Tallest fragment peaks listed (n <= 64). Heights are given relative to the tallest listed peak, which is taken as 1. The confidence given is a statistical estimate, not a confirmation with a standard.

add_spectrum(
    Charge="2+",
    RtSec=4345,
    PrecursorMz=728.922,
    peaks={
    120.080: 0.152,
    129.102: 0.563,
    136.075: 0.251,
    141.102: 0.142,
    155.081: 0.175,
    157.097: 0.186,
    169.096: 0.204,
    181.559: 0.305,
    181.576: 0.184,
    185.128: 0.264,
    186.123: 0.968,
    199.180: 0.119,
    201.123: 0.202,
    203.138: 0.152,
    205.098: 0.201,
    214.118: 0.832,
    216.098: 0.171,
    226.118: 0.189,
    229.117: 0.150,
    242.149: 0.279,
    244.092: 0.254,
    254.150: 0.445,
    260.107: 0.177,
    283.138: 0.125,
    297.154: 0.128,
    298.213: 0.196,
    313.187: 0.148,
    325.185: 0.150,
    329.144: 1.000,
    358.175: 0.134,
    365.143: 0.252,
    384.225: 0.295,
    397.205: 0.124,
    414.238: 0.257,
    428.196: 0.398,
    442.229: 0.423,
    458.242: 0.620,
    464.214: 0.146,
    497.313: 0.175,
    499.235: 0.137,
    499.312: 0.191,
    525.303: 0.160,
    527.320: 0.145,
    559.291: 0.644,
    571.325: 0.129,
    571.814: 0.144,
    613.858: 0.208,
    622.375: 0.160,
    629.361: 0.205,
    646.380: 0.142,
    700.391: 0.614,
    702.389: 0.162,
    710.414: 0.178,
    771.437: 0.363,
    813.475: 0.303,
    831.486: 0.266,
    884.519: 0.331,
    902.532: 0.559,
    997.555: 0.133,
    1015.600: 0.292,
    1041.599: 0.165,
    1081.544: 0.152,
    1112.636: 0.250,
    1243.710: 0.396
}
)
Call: NVDLLAGKSKDIAL
Certainty: 99%
Other possibilities: nothing close
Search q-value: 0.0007 | Stretches of unproven order: N1-V2, G7-K8, S9-D11, A13-L14
Labelled peaks:
185.13,y2-H2O
186.12,a2
203.14,y2
214.12,b2
242.15,internal LAG
298.21,y3-H2O
329.14,b3
442.23,b4
499.31,y10-H2O²⁺
571.33,b11²⁺
613.86,y12-NH3²⁺
622.38,y12²⁺
629.36,y6-NH3
646.38,y6
813.48,y8-H2O
831.49,y8
884.52,y9-H2O
902.53,y9
1015.60,y10
1243.71,y12

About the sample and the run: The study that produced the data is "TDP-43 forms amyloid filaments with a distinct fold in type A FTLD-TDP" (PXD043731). The sample was prepared from Homo sapiens. Sarkosyl-insoluble, pronase-treated TDP-43 filaments dissolved in HFIP, reduced, alkylated, chymotrypsin-digested, STAGE-tip fractionated; nanoLC C18 (HSS T3) on Orbitrap Eclipse, DDA HCD MS2. Digest: chymotrypsin. Fragmentation: HCD; instrument: Orbitrap Eclipse.